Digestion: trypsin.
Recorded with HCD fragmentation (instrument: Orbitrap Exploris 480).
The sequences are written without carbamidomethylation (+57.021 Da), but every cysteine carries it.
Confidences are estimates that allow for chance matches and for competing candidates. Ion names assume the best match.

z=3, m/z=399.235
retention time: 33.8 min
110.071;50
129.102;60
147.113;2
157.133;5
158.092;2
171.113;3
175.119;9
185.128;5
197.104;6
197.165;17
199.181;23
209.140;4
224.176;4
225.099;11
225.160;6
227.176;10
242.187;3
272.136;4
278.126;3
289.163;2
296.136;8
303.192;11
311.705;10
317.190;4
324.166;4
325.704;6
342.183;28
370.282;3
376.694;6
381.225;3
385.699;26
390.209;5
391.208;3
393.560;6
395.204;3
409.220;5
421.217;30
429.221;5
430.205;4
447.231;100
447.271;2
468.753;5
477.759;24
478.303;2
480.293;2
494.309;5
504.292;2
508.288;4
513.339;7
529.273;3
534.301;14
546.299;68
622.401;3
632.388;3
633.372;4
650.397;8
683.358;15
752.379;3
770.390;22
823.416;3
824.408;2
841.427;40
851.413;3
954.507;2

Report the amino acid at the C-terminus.
Arginine (R)

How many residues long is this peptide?
Peptide length = 11 residues.

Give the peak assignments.
175.119 y1 +R
289.163 y2 +N
390.209 y3 +T
447.231 y4 +G
546.299 y5 +V
683.358 y6 +H
342.183 y6^2
770.390 y7 +S
385.699 y7^2
841.427 y8 +A
421.217 y8^2
954.507 y9 +I
477.759 y9^2
534.301 y10^2 +L
242.187 b2 +KL
513.339 b5 +IAS
650.397 b6 +H
325.704 b6^2
158.092 y1-17
272.136 y2-17
429.221 y4-18
430.205 y4-17
529.273 y5-17
752.379 y7-18
376.694 y7-18^2
823.416 y8-18
824.408 y8-17
468.753 y9-18^2
224.176 b2-18
225.160 b2-17
632.388 b6-18
633.372 b6-17
317.190 b6-17^2
622.401 a6
393.560 precursor-17^3
157.133 internal IA-28
185.128 internal IA
197.104 internal SH-28
199.181 internal LI-28
225.099 internal SH
227.176 internal LI
278.126 internal ASH-18
296.136 internal ASH
324.166 internal SHV
395.204 internal ASHV
409.220 internal IASH
110.071 imm(H)

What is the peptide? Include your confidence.
#1 KLIASHVGTNR	high, 99%

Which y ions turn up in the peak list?
y1, y2, y3, y4, y5, y6, y7, y8, y9 and y10.

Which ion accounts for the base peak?
m/z 447.231 is labelled y4, which refers to the last 4 residues (GTNR), charge 1+.

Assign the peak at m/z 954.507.
The annotation at m/z 954.507 is y9, which stands for the last 9 residues (IASHVGTNR), charge 1+.

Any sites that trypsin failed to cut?
The number of missed sites is 1: after K1.